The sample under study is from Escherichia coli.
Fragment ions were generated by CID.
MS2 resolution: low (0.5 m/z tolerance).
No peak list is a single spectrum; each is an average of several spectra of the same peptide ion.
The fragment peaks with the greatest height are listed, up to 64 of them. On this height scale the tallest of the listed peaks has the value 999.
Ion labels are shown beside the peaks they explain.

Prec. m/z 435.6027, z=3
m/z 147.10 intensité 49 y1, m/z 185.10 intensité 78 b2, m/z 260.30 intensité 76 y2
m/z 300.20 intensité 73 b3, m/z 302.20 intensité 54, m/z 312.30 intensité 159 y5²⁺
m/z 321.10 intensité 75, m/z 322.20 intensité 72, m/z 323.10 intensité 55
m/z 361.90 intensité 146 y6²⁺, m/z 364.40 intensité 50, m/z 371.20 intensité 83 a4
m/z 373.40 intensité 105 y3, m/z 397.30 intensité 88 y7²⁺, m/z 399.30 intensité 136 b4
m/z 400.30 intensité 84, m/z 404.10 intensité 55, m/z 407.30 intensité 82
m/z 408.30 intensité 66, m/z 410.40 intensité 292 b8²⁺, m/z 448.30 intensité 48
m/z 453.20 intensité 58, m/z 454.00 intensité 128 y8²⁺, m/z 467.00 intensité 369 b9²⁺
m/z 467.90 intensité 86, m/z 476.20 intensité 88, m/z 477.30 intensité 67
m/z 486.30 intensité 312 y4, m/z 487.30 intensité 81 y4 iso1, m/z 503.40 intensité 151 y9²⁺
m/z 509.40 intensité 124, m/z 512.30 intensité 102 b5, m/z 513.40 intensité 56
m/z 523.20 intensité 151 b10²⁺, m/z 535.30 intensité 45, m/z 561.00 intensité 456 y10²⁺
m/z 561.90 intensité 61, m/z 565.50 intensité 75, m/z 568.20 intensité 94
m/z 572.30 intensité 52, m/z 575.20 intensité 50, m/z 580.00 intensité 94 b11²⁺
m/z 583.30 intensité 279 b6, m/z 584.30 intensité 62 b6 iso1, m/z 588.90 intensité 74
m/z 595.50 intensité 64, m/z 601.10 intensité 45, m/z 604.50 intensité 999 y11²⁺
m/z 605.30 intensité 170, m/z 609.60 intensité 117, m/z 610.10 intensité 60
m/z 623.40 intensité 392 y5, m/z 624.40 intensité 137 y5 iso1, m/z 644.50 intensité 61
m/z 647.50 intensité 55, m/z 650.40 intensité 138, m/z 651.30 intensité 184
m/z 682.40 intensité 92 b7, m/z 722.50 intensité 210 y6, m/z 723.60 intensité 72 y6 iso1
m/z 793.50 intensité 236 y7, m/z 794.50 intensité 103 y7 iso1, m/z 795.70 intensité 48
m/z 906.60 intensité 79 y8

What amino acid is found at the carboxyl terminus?
The residue is lysine (K).

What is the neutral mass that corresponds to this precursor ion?
The calculation (m/z − 1.00728) × 3 returns 1303.786 Da.

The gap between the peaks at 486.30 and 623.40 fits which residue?
The residue mass of histidine (H) is 137.06, which matches the gap of 137.10.

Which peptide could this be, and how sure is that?
- PSDVLAVHLLLK: 99%

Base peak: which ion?
The peak at m/z 604.50 is y11²⁺: the last 11 residues (SDVLAVHLLLK), charge 2+.

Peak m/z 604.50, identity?
The signal at m/z 604.50 corresponds to y11²⁺, namely the last 11 residues (SDVLAVHLLLK), charge 2+.

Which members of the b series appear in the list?
b2, b3, b4, b5, b6, b7, b8, b9, b10 and b11.